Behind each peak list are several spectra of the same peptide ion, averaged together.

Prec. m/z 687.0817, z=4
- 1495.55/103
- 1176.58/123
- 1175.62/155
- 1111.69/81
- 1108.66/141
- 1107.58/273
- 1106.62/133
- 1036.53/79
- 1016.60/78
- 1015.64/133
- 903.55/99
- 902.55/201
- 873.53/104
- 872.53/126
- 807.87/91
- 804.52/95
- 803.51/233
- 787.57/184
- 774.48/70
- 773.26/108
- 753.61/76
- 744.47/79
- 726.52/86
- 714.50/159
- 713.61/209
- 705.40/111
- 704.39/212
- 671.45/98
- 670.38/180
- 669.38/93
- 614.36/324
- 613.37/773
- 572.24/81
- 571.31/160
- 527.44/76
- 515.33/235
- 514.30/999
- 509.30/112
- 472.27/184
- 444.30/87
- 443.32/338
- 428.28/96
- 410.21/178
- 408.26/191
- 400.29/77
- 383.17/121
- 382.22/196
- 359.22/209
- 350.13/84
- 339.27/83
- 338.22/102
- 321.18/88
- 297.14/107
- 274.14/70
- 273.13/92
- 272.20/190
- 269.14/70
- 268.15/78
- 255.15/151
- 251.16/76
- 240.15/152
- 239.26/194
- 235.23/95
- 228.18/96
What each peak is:
- y2, 272.20
- y4, 443.32
- y5, 514.30
- y6, 613.37
- y7, 726.52
- y11, 1111.69
- b4, 297.14
- b5, 410.21
- b6, 509.30
- b15^2, 744.47
- b22-H2O^2, 1107.58
- a5, 382.22
- y2-NH3 or b6^2, 255.15
- y4 iso1, 444.30
- y5 iso1, 515.33
- y6 iso1, 614.36
Sequence: E[-18.0106]AGGIVSDFTGGHNYM[+15.9949]LTGNIVAGNPR
Probability: 90%
Modifications: cyclisation to pyroglutamate on E1 and oxidation on M16; Monoisotopic mass: 2744.2977 Da; Matched intensity: 42%

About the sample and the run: The sample was sourced from Escherichia coli. Fragmentation | HCD. Fragment masses are of low resolution, good to about 0.5 m/z.